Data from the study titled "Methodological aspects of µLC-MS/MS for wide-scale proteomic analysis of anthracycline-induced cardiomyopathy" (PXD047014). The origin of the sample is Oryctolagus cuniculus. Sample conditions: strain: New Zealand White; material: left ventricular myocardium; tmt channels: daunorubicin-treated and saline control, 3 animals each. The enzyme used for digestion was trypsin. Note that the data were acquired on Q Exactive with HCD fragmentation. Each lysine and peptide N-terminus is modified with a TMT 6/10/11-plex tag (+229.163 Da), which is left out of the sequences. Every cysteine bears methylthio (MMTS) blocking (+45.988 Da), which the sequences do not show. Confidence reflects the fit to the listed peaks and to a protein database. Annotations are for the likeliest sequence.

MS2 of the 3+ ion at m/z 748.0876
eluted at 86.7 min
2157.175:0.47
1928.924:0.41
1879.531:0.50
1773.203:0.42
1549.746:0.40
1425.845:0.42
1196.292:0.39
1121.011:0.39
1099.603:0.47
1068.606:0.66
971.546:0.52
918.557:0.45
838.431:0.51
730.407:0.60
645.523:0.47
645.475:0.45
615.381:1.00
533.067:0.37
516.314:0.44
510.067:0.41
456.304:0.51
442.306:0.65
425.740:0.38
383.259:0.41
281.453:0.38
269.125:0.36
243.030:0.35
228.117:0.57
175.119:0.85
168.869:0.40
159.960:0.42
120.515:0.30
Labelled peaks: 175.119 is y1 +R | 516.314 is y4 +IVE | 615.381 is y5 +V | 730.407 is y6 +D | 971.546 is y9 +GLA | 1068.606 is y10 +P | 456.304 is b5++ | 269.125 is int(NPG)
ID: RWLLLCNPGLADVIVER (90%)
PTMs: only the fixed ones
Monoisotopic mass: 2241.2329 Da
Intensity explained: 32%
Bond coverage: 7 of 16
Source protein: Alpha-1,4 glucan phosphorylase (PYGB, G1SIB9)
Position in protein: 479-495
Taxon: Oryctolagus cuniculus